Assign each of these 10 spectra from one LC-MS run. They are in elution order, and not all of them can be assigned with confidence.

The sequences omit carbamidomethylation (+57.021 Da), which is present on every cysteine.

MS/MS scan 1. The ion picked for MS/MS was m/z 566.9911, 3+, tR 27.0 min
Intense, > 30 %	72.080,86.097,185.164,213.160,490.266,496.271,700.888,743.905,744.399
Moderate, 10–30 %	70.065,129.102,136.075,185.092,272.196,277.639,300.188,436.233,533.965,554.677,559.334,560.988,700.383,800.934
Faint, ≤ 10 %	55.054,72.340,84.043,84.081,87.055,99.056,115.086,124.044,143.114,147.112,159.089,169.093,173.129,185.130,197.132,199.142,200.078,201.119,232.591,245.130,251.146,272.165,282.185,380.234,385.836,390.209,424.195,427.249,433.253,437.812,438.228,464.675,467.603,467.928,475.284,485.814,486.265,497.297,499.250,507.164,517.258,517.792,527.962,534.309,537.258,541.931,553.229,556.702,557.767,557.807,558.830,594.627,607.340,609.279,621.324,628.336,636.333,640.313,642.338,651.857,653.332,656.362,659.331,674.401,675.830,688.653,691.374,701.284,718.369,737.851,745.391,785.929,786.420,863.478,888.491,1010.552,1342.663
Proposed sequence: VLSPADKTNVK(+14.02)AAWGK (confidence 0.30) / none of these (confidence 0.70)
Marked peaks:
70.065 Imm-P
72.080 Imm-V
84.081 Imm-K-NH3
86.097 Imm-L/I
87.055 Imm-N
129.102 y1-H2O
147.112 y1
159.089 Imm-W
185.164 a2
213.160 b2
272.196 a3
282.185 b3-H2O
300.188 b3
390.209 y3
486.265 y9-NH3²⁺
496.271 y14³⁺
533.965 y15³⁺
558.830 y10²⁺
560.988 parent-H2O³⁺
607.340 y11-H2O²⁺
651.857 y12²⁺
674.401 y6
691.374 y13-H2O²⁺
700.383 y13²⁺
700.888 y13²⁺ iso1
743.905 y14²⁺

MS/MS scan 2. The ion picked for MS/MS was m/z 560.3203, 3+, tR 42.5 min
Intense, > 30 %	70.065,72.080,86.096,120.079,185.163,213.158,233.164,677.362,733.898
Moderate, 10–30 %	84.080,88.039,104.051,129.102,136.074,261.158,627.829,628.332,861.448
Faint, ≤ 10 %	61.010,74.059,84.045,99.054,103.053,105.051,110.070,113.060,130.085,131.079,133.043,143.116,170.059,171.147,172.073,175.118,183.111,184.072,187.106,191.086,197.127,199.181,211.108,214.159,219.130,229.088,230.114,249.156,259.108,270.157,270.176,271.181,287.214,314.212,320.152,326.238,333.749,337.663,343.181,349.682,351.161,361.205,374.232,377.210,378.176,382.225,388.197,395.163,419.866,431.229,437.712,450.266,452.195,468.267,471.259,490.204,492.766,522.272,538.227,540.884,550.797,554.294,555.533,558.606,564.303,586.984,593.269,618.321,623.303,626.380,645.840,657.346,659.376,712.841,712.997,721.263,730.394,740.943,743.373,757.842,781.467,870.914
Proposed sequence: no peptide assigned

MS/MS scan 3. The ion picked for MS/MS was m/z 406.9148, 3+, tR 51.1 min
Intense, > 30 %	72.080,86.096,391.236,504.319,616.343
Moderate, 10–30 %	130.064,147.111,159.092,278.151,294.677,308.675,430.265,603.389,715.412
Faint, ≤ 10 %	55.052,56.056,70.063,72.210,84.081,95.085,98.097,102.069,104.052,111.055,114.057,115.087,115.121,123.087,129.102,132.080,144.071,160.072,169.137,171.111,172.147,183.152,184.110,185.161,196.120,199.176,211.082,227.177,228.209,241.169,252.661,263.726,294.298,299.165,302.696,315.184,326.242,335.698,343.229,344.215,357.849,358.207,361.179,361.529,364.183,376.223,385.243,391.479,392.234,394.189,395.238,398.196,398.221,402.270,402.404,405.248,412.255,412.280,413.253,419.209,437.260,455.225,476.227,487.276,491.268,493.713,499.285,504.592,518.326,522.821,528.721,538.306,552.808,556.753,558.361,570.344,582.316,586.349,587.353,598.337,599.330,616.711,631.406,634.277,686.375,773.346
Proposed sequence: K(+14.02)LSSWVLLMK (confidence 0.85) / none of these (confidence 0.15)
Modifications: methylation on K1; Chemical formula: C58H99N13O13S; Precursor error: +1.6 ppm; Backbone bonds with an ion: 7 of 9; From protein: Alpha-1-antitrypsin (SERPINA1, P01009); Species: Homo sapiens
Marked peaks:
72.080 Imm-V
84.081 Imm-K-NH3
86.096 Imm-L/I
104.052 Imm-M
115.121 a1
129.102 y1-H2O
147.111 y1
159.092 Imm-W
196.120 y3²⁺
227.177 internal-LL
228.209 a2
252.661 y4²⁺
278.151 y2
308.675 b5²⁺
326.242 internal-VLL
343.229 b3
358.207 b6²⁺
391.236 y3
395.238 y6²⁺
402.270 a4
412.255 b4-H2O
430.265 b4
504.319 y4
598.337 b5-H2O
599.330 b5-NH3
603.389 y5
616.343 b5
715.412 b6

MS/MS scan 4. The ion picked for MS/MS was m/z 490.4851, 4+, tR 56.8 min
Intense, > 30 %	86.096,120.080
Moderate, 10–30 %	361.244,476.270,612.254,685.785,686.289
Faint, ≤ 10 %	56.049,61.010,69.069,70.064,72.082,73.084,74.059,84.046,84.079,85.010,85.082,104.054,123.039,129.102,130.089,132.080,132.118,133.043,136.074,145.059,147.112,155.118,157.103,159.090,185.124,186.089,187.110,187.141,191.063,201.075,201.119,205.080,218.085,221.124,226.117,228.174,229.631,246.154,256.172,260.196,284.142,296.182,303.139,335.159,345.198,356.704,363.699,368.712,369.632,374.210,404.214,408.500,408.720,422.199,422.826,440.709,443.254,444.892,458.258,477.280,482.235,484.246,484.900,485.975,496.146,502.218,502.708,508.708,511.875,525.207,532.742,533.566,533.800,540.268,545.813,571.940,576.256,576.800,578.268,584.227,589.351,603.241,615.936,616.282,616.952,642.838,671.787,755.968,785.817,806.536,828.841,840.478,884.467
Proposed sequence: LNEHFLNTTDFLDTIK and a calcium ion in place of two protons (+37.947 Da), position not fixed by the fragments (confidence 0.40) / none of these (confidence 0.60)
Marked peaks:
74.059 y1²⁺
84.079 Imm-K-NH3
86.096 Imm-L/I
120.080 Imm-F
129.102 y1-H2O
147.112 y1
229.631 y4-H2O²⁺
260.196 y2
361.244 y3
368.712 y6²⁺
458.258 y4-H2O
476.270 y4
485.975 parent-H2O⁴⁺
589.351 y5
603.241 b10-H2O²⁺
612.254 b10²⁺
615.936 y15³⁺
685.785 b11²⁺
686.289 b11²⁺ iso1

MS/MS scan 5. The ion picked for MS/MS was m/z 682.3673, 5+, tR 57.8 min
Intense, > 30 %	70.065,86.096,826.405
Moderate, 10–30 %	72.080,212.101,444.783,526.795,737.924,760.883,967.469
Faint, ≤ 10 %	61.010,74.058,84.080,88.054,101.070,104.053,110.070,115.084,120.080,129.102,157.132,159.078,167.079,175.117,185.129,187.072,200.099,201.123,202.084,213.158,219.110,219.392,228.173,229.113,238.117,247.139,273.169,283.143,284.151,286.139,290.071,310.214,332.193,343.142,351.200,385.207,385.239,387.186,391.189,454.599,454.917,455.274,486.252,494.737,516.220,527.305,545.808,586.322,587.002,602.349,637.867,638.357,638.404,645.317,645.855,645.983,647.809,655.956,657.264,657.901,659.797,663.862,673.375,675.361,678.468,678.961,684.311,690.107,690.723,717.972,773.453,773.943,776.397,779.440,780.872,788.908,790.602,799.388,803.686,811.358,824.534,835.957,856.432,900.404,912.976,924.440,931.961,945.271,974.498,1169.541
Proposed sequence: KVADALTNAVAHVDDMPNALSALSDLHAHK(+14.02)LR (confidence 0.35) / none of these (confidence 0.65)
Marked peaks:
70.065 Imm-P
72.080 Imm-V
74.058 Imm-T
84.080 Imm-K-NH3
86.096 Imm-L/I
104.053 Imm-M
110.070 Imm-H
157.132 internal-AL-CO
175.117 y1
185.129 internal-AL
187.072 internal-AD
201.123 internal-LS
212.101 internal-PN
228.173 b2
286.139 internal-VAD
343.142 internal-MPN
387.186 internal-ALSD
444.783 y7²⁺
454.599 y12³⁺
545.808 y9²⁺
586.322 y16³⁺
602.349 y10²⁺
637.867 y11²⁺
638.404 y5
645.317 b19³⁺
645.855 b13²⁺
678.961 parent-NH3⁵⁺
737.924 y13²⁺
760.883 b15²⁺
773.453 y14²⁺
826.405 b16²⁺
931.961 b18²⁺
967.469 b19²⁺

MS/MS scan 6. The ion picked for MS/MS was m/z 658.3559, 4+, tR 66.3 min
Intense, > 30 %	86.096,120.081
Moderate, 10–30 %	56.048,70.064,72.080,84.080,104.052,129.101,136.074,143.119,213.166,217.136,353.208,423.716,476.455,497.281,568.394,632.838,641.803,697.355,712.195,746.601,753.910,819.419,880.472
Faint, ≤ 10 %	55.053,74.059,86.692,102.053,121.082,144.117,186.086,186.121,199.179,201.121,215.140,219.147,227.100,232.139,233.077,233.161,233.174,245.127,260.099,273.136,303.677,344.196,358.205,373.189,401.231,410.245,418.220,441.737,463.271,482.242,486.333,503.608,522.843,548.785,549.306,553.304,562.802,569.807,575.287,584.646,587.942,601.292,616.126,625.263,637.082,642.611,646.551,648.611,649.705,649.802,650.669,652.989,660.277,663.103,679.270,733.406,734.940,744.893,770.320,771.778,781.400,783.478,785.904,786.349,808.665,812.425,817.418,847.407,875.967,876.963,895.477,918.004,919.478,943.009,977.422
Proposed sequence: FNKPFVFLMIEQNTK(+14.02)SPLFMGK (confidence 0.35) / none of these (confidence 0.65)
Marked peaks:
70.064 Imm-P
72.080 Imm-V
74.059 y1²⁺
84.080 Imm-K-NH3
86.096 Imm-L/I
102.053 Imm-E
104.052 Imm-M
120.081 Imm-F
129.101 y1-H2O
186.121 y2-H2O
344.196 internal-PFV
358.205 b6-H2O²⁺
373.189 b3-NH3
482.242 y4
497.281 b8²⁺
562.802 b9²⁺
632.838 y11²⁺
697.355 y12²⁺
733.406 b6
744.893 y13-H2O²⁺
753.910 y13²⁺
819.419 y14²⁺
875.967 y15²⁺
880.472 b7

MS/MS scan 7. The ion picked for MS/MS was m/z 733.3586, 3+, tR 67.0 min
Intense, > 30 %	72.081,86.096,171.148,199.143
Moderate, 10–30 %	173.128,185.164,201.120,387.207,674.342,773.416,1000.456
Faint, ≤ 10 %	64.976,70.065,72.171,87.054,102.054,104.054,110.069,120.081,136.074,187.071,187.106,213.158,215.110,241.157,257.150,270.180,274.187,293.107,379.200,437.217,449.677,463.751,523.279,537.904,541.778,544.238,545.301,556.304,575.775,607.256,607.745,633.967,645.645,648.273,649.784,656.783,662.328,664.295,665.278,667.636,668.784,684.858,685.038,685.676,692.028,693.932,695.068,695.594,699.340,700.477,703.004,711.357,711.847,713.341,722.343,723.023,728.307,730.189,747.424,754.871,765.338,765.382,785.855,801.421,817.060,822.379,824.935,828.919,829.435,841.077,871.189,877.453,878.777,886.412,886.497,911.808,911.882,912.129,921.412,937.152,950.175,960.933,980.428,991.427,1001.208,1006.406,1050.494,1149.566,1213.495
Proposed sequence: VVNDDFSEVADVLVEDGVVR and a sodium ion in place of a proton (+21.982 Da), position not fixed by the fragments (confidence 0.40) / none of these (confidence 0.60)
Marked peaks:
72.081 Imm-V
86.096 Imm-L/I
87.054 Imm-N
102.054 Imm-E
120.081 Imm-F
171.148 a2
185.164 internal-VL-CO
187.071 internal-AD
199.143 b2
213.158 internal-VL
274.187 y2
387.207 y7²⁺
545.301 y5
674.342 y6
711.357 y13²⁺
754.871 y14²⁺
773.416 y7
886.497 y8
1000.456 y18²⁺
1213.495 b11

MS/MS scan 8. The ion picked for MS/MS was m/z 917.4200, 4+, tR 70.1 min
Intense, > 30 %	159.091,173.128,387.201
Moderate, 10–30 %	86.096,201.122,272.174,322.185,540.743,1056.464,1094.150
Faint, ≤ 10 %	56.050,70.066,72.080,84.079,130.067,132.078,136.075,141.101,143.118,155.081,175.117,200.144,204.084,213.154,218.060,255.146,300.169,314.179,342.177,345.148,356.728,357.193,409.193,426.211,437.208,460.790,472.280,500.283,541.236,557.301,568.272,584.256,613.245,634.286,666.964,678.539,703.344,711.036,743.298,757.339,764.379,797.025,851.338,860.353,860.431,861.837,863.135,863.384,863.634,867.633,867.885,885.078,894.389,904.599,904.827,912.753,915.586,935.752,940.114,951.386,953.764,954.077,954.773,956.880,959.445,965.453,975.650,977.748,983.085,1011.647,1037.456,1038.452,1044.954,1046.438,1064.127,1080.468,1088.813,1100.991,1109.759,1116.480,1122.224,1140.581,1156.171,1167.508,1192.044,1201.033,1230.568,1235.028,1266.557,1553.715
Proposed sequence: SLWIGYSFLMHTAAGDEGGGQSLVSPGSCLEDFR with a sodium ion in place of a proton (+21.982 Da); the site is not settled (confidence 0.40) / none of these (confidence 0.60)
Marked peaks:
70.066 Imm-P
72.080 Imm-V
86.096 Imm-L/I
136.075 Imm-Y
155.081 internal-PG
159.091 Imm-W
173.128 a2
175.117 y1
201.122 b2
272.174 internal-LW-CO
300.169 internal-LW
322.185 y2
387.201 b3
437.208 y3
500.283 b4
540.743 y9²⁺
557.301 b5
584.256 y10²⁺
954.077 y27³⁺
983.085 y28³⁺
1037.456 y29³⁺
1044.954 y20²⁺
1056.464 y30³⁺
1080.468 y9
1094.150 y31³⁺
1100.991 b21²⁺
1156.171 y32³⁺
1167.508 y10
1192.044 b23-H2O²⁺
1201.033 b23²⁺
1235.028 y24²⁺
1266.557 y11

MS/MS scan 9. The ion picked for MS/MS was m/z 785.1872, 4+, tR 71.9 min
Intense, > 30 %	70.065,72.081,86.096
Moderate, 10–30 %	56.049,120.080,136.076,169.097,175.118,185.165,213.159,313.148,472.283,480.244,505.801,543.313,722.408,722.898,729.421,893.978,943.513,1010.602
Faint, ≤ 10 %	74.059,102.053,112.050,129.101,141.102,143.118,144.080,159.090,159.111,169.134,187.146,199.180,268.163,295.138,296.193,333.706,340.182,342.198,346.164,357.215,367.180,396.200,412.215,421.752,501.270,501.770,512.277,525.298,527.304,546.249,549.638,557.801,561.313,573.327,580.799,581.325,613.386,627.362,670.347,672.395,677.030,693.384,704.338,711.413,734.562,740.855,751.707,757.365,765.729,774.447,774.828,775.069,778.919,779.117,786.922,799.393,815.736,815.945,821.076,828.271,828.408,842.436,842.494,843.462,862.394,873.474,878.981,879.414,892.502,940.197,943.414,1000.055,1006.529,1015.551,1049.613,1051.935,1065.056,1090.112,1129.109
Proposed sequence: VLGSSVPLEASVLVTIEPAGSVPALGVTPTVR with a sodium ion in place of a proton (+21.982 Da) (unlocalised) (confidence 0.90)
From protein: Basement membrane-specific heparan sulfate proteoglycan core protein (HSPG2, P98160); Species: Homo sapiens
Marked peaks:
70.065 Imm-P
72.081 Imm-V
74.059 Imm-T
86.096 Imm-L/I
102.053 Imm-E
141.102 internal-PA-CO
169.097 internal-PA
175.118 y1
185.165 a2
213.159 b2
268.163 internal-VPA
313.148 internal-PAGS
357.215 b4
412.215 internal-PAGSV
421.752 y8²⁺
472.283 y4
505.801 y10²⁺
525.298 b6-H2O
543.313 b6
573.327 y5
627.362 y13²⁺
672.395 y6
711.413 y15²⁺
729.421 y7
786.922 y16²⁺
842.494 y8
843.462 y17²⁺
893.978 y18²⁺
943.513 y19²⁺
1000.055 y20²⁺
1010.602 y10
1049.613 y21²⁺

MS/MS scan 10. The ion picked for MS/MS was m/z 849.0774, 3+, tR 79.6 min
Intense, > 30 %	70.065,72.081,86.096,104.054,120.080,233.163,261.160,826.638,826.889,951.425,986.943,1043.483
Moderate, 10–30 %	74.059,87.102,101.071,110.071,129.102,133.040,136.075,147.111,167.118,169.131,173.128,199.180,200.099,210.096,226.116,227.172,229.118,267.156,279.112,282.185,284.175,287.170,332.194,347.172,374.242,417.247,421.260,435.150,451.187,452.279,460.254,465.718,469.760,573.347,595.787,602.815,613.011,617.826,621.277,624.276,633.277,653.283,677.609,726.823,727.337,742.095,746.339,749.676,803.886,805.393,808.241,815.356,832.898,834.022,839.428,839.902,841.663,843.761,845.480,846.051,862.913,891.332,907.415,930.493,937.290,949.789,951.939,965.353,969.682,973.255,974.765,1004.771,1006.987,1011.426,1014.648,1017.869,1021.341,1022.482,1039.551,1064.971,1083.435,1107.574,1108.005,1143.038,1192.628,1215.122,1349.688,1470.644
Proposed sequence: no confident match

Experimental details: The specimen is from Homo sapiens. Experimental condition: material: kidney explant tissue (formalin-fixed paraffin-embedded); clinical group: non-diabetic control. Protein cleavage by trypsin. Fragment spectra were generated by CID and measured on 6550 iFunnel Q-TOF LC/MS.